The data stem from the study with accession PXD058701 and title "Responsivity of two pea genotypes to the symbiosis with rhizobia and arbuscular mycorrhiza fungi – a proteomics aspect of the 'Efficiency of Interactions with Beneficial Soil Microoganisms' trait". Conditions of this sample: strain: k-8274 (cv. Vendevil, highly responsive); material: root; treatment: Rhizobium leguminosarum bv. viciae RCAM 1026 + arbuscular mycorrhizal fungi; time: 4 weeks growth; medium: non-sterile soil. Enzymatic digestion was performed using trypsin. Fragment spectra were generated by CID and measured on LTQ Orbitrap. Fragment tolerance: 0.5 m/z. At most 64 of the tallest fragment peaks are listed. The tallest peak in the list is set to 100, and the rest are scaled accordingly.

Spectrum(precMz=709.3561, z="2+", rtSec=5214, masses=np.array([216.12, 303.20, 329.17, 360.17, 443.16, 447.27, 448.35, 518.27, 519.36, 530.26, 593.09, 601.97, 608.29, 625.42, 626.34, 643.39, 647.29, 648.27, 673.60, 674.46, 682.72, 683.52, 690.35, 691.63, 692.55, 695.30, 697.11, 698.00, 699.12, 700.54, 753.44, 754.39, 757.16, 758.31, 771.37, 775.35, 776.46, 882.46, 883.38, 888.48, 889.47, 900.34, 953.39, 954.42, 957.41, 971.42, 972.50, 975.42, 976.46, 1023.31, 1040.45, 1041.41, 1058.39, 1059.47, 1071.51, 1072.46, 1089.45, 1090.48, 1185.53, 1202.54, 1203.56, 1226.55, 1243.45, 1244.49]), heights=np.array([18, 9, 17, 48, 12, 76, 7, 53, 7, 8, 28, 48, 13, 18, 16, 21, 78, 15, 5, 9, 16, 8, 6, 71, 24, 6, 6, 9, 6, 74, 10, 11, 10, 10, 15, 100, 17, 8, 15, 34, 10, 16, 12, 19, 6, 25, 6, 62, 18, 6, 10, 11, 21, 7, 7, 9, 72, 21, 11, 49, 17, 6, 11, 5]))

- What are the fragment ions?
  216.12 (b2+), 303.20 (y3+), 329.17 (b3+), 360.17 (y4+), 443.16 (b4+), 447.27 (y5+), 448.35 (y5+ isotope), 518.27 (y6+), 519.36 (y6+ isotope), 530.26 (b5+), 601.97 (y12++), 625.42 (b6-H2O+), 643.39 (b6+), 647.29 (y7+), 648.27 (y7+ isotope), 700.54 (precursor-H2O++), 753.44 (b7-H2O+), 754.39 (b7-NH3+), 758.31 (y8-NH3+), 771.37 (b7+), 775.35 (y8+), 776.46 (y8+ isotope), 882.46 (b8-H2O+), 883.38 (b8-NH3+), 888.48 (y9+), 889.47 (y9+ isotope), 900.34 (b8+), 953.39 (b9-H2O+), 954.42 (b9-NH3+), 957.41 (y10-H2O+), 971.42 (b9+), 972.50 (b9+ isotope), 975.42 (y10+), 976.46 (y10+ isotope), 1040.45 (b10-H2O+), 1041.41 (b10-NH3+), 1058.39 (b10+), 1059.47 (b10+ isotope), 1071.51 (y11-H2O+), 1072.46 (y11-NH3+), 1089.45 (y11+), 1090.48 (y11+ isotope), 1185.53 (y12-NH3+), 1202.54 (y12+), 1203.56 (y12+ isotope), 1226.55 (b13-NH3+), 1243.45 (b13+), 1244.49 (b13+ isotope)

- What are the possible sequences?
  SQLNSLQEASGGAR
Conf.: 0.99

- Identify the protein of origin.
  Acetyltransferase component of pyruvate dehydrogenase complex (KIW84_045811, A0A9D5AXP6, Pisum sativum), residues 360 to 373.

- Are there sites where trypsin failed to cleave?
  Missed cleavages: none.